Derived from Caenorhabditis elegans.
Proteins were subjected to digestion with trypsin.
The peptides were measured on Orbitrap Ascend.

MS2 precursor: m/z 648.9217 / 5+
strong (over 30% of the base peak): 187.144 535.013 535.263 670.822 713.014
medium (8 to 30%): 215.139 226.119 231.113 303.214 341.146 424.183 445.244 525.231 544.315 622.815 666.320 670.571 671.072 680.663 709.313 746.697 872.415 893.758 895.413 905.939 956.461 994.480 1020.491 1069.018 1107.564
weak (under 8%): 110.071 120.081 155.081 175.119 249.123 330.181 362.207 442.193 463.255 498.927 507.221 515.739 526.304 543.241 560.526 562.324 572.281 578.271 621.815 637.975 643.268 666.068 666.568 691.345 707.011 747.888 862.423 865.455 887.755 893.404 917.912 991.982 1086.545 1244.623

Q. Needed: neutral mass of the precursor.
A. 3239.572 Da, found by subtracting 1.00728 from the m/z and multiplying the difference by 5.

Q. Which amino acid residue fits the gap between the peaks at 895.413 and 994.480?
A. Between the peaks lies a gap of 99.067, matching valine (V), for which the residue mass is 99.068.

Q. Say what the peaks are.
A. 110.071 [Imm-H], 120.081 [Imm-F], 155.081 [int. PG], 175.119 [y1], 187.144 [a2], 215.139 [b2], 226.119 [int. PQ], 231.113 [int. FT-H2O], 249.123 [int. FT], 303.214 [y2], 341.146 [int. PQD], 362.207 [b3], 442.193 [int. PQDT], 445.244 [b4-H2O], 463.255 [b4], 498.927 [y12^3], 543.241 [int. PQDTT], 544.315 [b5-H2O], 562.324 [b5], 578.271 [y4], 622.815 [y10^2], 637.975 [y16^3], 680.663 [y18^3], 691.345 [y11^2], 709.313 [y5], 713.014 [y19^3], 746.697 [y20^3], 747.888 [y12^2], 862.423 [y14^2], 893.758 [y24^3], 895.413 [y7], 905.939 [y15^2], 956.461 [y16^2], 991.982 [y17^2], 994.480 [y8], 1020.491 [y18^2], 1069.018 [y19^2], 1086.545 [b10-H2O], 1107.564 [y9], 1244.623 [y10]

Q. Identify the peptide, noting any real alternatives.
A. TIFTVPQDTTPGATSNDLHHLVSVMC[Carbamidomethyl]DKR
Match confidence: near certain, 99%

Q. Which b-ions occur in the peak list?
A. b2, b3, b4 and b5.

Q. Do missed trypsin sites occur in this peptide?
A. Total missed: 1 (after K28).